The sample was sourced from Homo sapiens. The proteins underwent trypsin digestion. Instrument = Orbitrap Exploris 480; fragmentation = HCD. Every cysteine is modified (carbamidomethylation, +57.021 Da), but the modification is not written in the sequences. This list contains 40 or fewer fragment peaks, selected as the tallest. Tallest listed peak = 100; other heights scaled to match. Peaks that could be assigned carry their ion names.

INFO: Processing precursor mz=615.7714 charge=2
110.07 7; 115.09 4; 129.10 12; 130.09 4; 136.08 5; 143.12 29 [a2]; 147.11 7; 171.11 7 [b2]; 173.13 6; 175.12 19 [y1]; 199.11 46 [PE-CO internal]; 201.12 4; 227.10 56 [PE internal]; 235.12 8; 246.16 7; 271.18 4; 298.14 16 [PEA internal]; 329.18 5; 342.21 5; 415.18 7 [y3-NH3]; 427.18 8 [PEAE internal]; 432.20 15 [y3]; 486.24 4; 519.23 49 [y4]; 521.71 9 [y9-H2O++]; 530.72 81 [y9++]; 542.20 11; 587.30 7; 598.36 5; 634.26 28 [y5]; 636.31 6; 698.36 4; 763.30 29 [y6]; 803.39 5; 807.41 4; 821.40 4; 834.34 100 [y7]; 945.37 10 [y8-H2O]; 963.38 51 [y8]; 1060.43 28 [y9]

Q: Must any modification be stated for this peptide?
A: None.

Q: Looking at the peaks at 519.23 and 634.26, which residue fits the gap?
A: Subtraction gives 115.03, which matches the residue mass of aspartate (D) (115.03).

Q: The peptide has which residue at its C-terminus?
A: R, arginine.

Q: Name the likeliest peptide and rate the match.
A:
#1 GLPEAEDSPCR, 0.99